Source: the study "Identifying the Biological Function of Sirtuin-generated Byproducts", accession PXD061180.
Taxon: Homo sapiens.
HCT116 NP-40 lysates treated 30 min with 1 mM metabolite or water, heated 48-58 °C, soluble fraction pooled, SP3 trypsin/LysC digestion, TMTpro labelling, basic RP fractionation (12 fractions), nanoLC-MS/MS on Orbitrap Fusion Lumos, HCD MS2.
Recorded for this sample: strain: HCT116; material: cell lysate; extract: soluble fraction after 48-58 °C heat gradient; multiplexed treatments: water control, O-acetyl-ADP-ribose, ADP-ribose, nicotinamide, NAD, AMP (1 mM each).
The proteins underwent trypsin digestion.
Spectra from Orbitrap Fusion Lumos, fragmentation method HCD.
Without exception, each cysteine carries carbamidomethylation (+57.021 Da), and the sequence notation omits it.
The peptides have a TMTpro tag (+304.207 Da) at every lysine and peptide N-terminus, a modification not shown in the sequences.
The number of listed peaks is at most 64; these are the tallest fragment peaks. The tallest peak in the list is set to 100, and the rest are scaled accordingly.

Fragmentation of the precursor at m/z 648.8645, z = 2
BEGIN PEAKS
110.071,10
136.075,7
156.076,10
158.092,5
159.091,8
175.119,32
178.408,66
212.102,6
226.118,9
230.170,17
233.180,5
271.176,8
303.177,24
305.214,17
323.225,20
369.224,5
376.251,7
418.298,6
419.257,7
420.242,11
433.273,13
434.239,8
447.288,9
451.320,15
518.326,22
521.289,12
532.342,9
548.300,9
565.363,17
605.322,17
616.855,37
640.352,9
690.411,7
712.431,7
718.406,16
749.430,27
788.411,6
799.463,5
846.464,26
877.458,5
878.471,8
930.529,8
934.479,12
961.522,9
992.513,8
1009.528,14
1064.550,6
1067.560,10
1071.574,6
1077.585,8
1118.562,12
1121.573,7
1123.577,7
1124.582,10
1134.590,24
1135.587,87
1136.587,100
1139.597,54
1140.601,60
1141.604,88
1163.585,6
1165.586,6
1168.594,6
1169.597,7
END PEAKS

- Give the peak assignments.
  y(1) = 175.119, y(7) = 749.430, y(8) = 878.471, b(1) = 419.257, b(2) = 548.300, b(3) = 605.322, b(4) = 718.406, b(6) = 846.464, y(1)-17 = 158.092, y(3)-17 = 434.239, a(4) = 690.411, parent-17(2+) = 640.352, Imm-Y = 136.075, intact tag = 305.214

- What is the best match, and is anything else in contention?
  NEGLAGLYR
ID confidence: strong
Other candidates: NEGLAGYLR (very weak)
The order of two neighbouring residues is in doubt.

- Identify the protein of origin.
  Solute carrier family 25 member 48 (SLC25A48, Q6ZT89), residues 171 to 179.

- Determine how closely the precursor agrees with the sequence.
  -1.1 ppm, based on a calculated m/z of 648.8652.

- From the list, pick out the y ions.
  y1, y7 and y8.